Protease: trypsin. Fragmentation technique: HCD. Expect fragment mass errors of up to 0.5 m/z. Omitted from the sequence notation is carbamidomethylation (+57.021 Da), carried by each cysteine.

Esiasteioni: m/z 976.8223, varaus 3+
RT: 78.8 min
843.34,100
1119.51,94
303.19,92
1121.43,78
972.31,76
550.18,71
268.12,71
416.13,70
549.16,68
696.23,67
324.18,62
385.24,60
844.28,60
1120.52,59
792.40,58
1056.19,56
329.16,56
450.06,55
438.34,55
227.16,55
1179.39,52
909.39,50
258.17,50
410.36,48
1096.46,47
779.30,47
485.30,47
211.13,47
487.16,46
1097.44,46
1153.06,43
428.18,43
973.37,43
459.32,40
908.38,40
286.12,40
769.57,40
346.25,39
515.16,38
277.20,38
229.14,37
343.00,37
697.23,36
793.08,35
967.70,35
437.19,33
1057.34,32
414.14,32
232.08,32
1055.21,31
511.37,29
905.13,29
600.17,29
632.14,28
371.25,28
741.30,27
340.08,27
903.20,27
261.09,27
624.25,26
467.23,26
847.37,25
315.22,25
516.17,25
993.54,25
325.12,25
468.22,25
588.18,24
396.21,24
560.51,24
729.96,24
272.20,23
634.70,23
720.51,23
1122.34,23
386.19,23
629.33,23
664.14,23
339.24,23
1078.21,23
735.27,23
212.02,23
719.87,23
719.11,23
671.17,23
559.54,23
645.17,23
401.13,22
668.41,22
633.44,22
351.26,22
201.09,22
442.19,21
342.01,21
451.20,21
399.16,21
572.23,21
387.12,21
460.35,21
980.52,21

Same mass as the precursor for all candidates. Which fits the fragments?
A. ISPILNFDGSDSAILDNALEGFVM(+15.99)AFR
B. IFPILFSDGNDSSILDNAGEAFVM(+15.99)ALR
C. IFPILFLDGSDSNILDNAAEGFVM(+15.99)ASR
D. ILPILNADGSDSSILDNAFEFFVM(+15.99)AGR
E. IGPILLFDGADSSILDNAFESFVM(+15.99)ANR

Option D. b and y ions matched in the spectrum: 4 for A, 3 for B, 2 for C, 18 for D and 4 for E.

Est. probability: 0.99
Annotated peaks: y2 +GR at 232.08, y3 +A at 303.19, y4 +M(+15.99) at 450.06, y5 +V at 549.16, y6 +F at 696.23, y7 +F at 843.34, y8 +E at 972.31, y9 +F at 1119.51, b2 +IL at 227.16, b3 +P at 324.18, b4 +I at 437.19, b5 +L at 550.18, b7 +NA at 735.27, b13-H2O^2 at 633.44, y4 iso1 at 451.20, y6 iso1 at 697.23, y7 iso1 at 844.28, y8 iso1 at 973.37, y9 iso1 at 1120.52